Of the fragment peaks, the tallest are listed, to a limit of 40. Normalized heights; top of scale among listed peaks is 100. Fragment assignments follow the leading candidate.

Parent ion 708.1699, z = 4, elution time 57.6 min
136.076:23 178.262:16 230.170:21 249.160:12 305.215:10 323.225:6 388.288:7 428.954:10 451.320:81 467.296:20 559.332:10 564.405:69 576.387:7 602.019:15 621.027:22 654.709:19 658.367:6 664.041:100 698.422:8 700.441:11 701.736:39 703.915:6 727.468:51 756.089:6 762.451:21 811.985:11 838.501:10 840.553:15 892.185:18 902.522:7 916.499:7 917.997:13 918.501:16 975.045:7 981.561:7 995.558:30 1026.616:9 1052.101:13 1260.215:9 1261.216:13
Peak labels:
y1	451.320
y2	564.405
y3	727.468
y4	840.553
y6	1026.616
b3+++	428.954
b4++	700.441
b4+++	467.296
b6++	838.501
b6+++	559.332
b7++	902.522
b7+++	602.019
b8+++	621.027
b9++	995.558
b9+++	664.041
b10++	1052.101
b10+++	701.736
b11+++	756.089
prec-NH3++++	703.915
imm. Y	136.076
intact tag	305.215
Shortlist: {"[+304.2071]-K[+304.2071]K[+304.2071]N[+0.9840]DFEQGELYLK[+304.2071]": 0.95}
Modified residues: a TMTpro tag on the N-terminus, a TMTpro tag on K1, a TMTpro tag on K2, deamidation on N3 and a TMTpro tag on K13
Formula: C105[13C]28H213N21[15N]8O36
Precursor mass error: +2.6 ppm
Matched intensity: 71%
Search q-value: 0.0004
From protein: Serine beta-lactamase-like protein LACTB, mitochondrial (Lactb, Q9EP89)

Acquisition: Sample organism: Mus musculus. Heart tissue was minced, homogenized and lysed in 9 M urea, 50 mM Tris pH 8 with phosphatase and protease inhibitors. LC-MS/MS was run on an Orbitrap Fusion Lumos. Recorded for this sample: material: heart. Proteolytic enzyme: trypsin. These are HCD spectra acquired on Orbitrap Fusion Lumos.